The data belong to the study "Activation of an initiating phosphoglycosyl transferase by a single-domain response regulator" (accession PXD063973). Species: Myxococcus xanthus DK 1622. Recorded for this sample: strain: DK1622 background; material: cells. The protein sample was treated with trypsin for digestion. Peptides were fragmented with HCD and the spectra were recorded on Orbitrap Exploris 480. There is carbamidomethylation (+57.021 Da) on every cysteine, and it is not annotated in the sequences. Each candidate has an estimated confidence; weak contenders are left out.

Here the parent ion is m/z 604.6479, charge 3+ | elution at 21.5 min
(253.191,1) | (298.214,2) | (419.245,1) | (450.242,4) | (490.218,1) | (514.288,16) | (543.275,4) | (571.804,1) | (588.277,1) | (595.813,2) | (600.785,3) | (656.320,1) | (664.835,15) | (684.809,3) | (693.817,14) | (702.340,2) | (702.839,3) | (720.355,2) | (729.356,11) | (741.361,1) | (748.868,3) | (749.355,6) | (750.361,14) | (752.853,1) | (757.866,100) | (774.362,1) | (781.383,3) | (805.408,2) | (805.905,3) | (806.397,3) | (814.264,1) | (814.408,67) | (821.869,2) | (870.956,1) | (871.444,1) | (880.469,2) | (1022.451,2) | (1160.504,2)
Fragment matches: y7 2+ 514.288 | y8 2+ +D 571.804 | y10 2+ +GE 664.835 | y11 2+ +E 729.356 | y12 2+ +G 757.866 | y13 2+ +I 814.408 | y13 3+ 543.275 | y14 2+ +L 870.956 | b3 +ALI 298.214 | y10-NH3 2+ 656.320 | y11-H2O 2+ 720.355 | y12-H2O 2+ 748.868 | y12-NH3 2+ 749.355 | y13-H2O 2+ 805.408 | y13-H2O 2+ 13C 805.905
Candidates:
* ALIGEGEDYREYLRK, 0.99
Modifications: none; Molecular formula: C80H126N22O26; Calculated monoisotopic mass: 1810.9214 Da; Precursor mass error: +0.3 ppm; Cleavages seen: 7 of 14; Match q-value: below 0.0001; Source protein: Small ribosomal subunit protein bS1 (rpsA, Q1D5U8); Position in protein: 537-551